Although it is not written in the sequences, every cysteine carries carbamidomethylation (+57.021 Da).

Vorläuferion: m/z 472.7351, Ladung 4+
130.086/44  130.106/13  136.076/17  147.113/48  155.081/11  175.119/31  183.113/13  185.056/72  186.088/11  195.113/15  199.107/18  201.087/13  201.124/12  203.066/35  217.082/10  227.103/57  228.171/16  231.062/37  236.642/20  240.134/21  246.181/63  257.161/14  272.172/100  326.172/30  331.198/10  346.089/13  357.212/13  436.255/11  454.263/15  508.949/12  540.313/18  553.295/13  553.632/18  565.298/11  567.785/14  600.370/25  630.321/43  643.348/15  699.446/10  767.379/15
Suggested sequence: DDDEKKEEAEVKPEVK
ID confidence: 0.99
Modifications: none
Formula: C79H130N20O33
Protein match: Eukaryotic translation initiation factor 3 subunit J (EIF3J, O75822)
Species: Homo sapiens
Order not fixed by the main ion series: E4-K5, K6-E10, P13-E14
Assignments: y1 at 147.113 | y2 at 246.181 | y4^2 at 236.642 | y5 at 600.370 | y6 at 699.446 | y11^2 at 643.348 | y14^3 at 553.295 | b2 at 231.062 | b3 at 346.089 | y1-NH3 at 130.086 | y2-H2O at 228.171 | y3-H2O at 357.212 | y4-H2O at 454.263 | a2 at 203.066 | internal PEV at 326.172 | y14^3 iso1 at 553.632

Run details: Organism: Homo sapiens. Fragmentation used: HCD.